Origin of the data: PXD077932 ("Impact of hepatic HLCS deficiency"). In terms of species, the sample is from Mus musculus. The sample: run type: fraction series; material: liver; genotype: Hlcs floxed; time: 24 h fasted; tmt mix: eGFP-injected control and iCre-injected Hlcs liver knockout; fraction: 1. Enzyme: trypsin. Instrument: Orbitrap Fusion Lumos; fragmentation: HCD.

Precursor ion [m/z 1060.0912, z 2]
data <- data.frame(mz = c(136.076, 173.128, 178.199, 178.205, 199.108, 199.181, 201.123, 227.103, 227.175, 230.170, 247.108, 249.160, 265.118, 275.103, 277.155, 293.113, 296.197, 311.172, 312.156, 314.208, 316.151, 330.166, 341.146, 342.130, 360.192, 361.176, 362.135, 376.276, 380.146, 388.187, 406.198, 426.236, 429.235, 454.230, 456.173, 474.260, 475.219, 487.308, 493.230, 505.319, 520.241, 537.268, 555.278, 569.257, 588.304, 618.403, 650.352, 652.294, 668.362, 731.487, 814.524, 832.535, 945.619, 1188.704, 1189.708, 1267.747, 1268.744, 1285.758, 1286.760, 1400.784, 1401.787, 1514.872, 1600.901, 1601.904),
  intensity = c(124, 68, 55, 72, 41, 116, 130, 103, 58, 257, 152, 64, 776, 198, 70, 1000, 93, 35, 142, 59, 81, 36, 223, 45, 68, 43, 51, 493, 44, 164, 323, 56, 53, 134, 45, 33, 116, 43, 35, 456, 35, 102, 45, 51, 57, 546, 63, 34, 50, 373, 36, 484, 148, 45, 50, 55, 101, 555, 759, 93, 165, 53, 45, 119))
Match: EYLISLDPENLTLLEK[TMT6plex] 0.99
Modifications: a TMT 6/10/11-plex tag on K16
Chemical formula: C94[13C]4H160N19[15N]O31
Intensity explained: 84%
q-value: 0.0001
Organism: Mus musculus
Matched peaks: imm(Y) 136.08; internal IS-CO 173.13; internal PE-CO 199.11; internal LI-CO 199.18; internal IS 201.12; internal PE 227.10; internal LI 227.18; intact tag 230.17; internal YL-CO 249.16; a2 265.12; b2-H2O 275.10; internal YL 277.16; b2 293.11; internal LIS-H2O 296.20; internal LIS 314.21; internal SLD 316.15; internal PEN 341.15; internal DPE 342.13; y1 376.28; b3-H2O 388.19; b3 406.20; internal ISLD 429.24; internal PENL 454.23; internal DPEN 456.17; y2-H2O 487.31; y2 505.32; internal PENLT 555.28; b5-H2O 588.30; y3 618.40; internal PENLTL 668.36; y4 731.49; y5-H2O 814.52; y5 832.54; y6 945.62; y8 1188.70; y8 iso1 1189.71; y9-H2O 1267.75; y9 1285.76; y9 iso1 1286.76; y10 1400.78; y12 1600.90